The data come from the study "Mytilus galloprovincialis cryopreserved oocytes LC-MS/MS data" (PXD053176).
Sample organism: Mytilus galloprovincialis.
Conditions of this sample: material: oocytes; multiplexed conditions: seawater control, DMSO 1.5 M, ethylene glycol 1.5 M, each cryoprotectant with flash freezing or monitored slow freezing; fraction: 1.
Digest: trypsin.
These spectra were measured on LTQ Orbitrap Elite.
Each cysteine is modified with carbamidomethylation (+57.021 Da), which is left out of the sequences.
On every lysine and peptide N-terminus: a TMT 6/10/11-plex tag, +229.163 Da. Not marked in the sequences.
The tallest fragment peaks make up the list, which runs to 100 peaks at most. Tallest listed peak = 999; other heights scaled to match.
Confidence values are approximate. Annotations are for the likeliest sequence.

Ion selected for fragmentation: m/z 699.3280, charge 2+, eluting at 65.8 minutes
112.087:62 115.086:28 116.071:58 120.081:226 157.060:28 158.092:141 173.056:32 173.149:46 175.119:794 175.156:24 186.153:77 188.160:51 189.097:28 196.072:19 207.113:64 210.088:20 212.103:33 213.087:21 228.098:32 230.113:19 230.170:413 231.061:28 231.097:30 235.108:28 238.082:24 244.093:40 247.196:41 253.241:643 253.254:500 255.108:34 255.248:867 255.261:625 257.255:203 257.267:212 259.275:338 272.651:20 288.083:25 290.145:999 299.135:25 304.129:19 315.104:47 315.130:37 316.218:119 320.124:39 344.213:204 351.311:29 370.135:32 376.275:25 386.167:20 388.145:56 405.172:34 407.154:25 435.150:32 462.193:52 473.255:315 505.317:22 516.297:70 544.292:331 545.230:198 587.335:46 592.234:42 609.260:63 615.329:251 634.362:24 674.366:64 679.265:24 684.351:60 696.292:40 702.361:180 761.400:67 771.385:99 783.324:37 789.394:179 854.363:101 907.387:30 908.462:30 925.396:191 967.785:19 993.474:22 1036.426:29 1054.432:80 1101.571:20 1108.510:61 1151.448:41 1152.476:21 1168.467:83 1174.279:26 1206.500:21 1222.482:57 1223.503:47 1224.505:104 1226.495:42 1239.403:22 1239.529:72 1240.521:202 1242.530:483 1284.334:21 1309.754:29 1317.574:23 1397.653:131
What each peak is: y1 = 175.119; y2 = 290.145; y3 = 405.172; y4 = 462.193; y5 = 609.260; y6 = 696.292; y7 = 783.324; y8 = 854.363; y9 = 925.396; y10 = 1054.432; b1 = 344.213; b2 = 473.255; b3 = 544.292; b4 = 615.329; b5 = 702.361; b6 = 789.394; b8 = 993.474; b9 = 1108.510; y1-NH3 = 158.092; y3-NH3 = 388.145; y5-NH3 = 592.234; y6-NH3 = 679.265; y9-H2O = 907.387; y10-H2O = 1036.426; b5-H2O = 684.351; b6-H2O = 771.385; b10-NH3 = 1206.500; a1 = 316.218; a3 = 516.297; a4 = 587.335; a5 = 674.366; a6 = 761.400; p = 1397.653; internal GD = 173.056; internal SF-CO = 207.113; internal AAS-H2O = 212.103; internal AAS = 230.113; internal DD = 231.061; internal SF = 235.108; internal GDD = 288.083; internal FGD = 320.124; internal SFGD = 407.154; internal FGDD = 435.150; immonium R-NH3 = 112.087; immonium F = 120.081; intact tag = 230.170
Sequences that fit:
* NEAASSFGDDR	0.99
Calculated monoisotopic mass: 1396.6422 Da
Precursor error: -0.5 ppm
Intensity explained: 51%
Backbone bonds with an ion: 10 of 10
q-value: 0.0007
Residues the ladder does not order: none